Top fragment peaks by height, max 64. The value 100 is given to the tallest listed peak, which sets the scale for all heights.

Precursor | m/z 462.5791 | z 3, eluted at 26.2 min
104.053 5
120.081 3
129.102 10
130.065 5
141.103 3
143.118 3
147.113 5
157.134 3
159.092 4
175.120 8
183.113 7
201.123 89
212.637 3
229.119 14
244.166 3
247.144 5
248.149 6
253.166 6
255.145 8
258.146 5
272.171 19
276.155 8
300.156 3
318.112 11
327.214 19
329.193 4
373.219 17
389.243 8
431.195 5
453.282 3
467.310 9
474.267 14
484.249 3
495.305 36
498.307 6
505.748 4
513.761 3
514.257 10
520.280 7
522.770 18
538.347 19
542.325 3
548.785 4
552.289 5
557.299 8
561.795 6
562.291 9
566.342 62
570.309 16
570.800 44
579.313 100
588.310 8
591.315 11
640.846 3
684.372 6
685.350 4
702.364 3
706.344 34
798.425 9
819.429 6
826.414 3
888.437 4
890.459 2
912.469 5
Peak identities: {"175.120": "y1", "272.171": "y2", "373.219": "y3", "474.267": "y4", "588.310": "y5", "888.437": "y7", "522.770": "y8++", "579.313": "y9++", "229.119": "b2", "498.307": "b4", "798.425": "b6", "912.469": "b7", "255.145": "y2-NH3", "513.761": "y8-H2O++", "514.257": "y8-NH3++", "570.800": "y9-NH3++", "548.785": "b9-H2O++", "201.123": "a2", "300.156": "internal-TTP", "159.092": "Imm-W"}
Candidate: DLLRWNNTTPR, 90%
Theoretical neutral mass: 1384.7211 Da | Precursor mass error: -4.1 ppm | Backbone bonds with an ion: 8 of 10 | Source protein: Sun protein (Amuc_0561, B2UP28) | Protein's organism: Akkermansia muciniphila | Observed mass: 1384.715 Da | Residues the ladder does not order: D1-L2, W5-N6
Probable co-eluting peptide: RVAPAALDAMIEK (3+), giving y1 147.113, y2 276.155, b3 327.214, y3 389.243, b5 495.305, y4 520.280, b6 566.342, y5 591.315, y6 706.344, y7 819.429

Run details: The sample comes from Akkermansia muciniphila ATCC BAA-835. Conditions of this sample: strain: MucT (ATCC BAA-835); material: cells; medium: basal medium; treatment: vehicle control; time: 21 h. Proteolytic enzyme: trypsin. Measured on Orbitrap Exploris 480 (HCD).